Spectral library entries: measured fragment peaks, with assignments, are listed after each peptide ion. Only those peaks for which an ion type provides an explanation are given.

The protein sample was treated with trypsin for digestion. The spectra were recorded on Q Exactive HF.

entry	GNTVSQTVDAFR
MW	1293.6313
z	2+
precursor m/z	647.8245
120.081  100 = immonium F
158.093  15 = y1-NH3
172.071  40 = b2
175.119  61 = y1
255.109  56 = b3-H2O
273.119  34 = b3
393.225  39 = y3
508.253  15 = y4
607.316  14 = y5
708.368  33 = y6
836.422  12 = y7
923.460  93 = y8
1022.524  15 = y9
Conf.: very strong, 99%

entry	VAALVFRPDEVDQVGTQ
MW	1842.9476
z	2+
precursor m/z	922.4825
120.081  30 = immonium F
129.067  15 = y1-H2O
130.050  63 = y1-NH3
143.119  27 = a2
147.077  100 = y1
171.113  45 = b2
185.127  13 = int(AL)
213.087  17 = int(PD)
242.151  48 = b3
244.095  18 = int(DQ)
248.125  32 = y2
258.143  11 = int(VGT)
287.136  52 = y3-H2O
327.239  16 = a4
355.234  27 = b4
454.303  15 = b5
757.471  23 = b7
969.545  29 = b9
1098.594  31 = b10
1312.682  47 = b12
1313.695  62 = b12 isotope
1440.742  35 = b13
Conf.: very strong, 99%

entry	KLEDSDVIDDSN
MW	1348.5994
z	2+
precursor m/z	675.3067
133.061  100 = y1
202.082  20 = y2-H2O
203.066  76 = y2-NH3
220.093  74 = y2
318.093  21 = y3-NH3
344.146  25 = int(IDD)
353.220  18 = b3-H2O
371.232  16 = b3
417.161  19 = int(DSDV)
486.255  18 = b4
573.288  14 = b5
688.313  62 = b6
759.388  19 = a7
787.381  82 = b7
900.467  17 = b8
Conf.: very strong, 99%

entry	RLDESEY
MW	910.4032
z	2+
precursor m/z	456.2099
136.076  100 = immonium Y
182.081  42 = y1
253.163  6 = b2-NH3
270.190  6 = b2
293.117  7 = y2-H2O
368.192  10 = b3-NH3
385.218  43 = b3
486.265  10 = a4
514.262  34 = b4
573.299  17 = a5
583.285  22 = b5-H2O
601.294  16 = b5
702.344  42 = a6
730.332  15 = b6
Conf.: very strong, 98%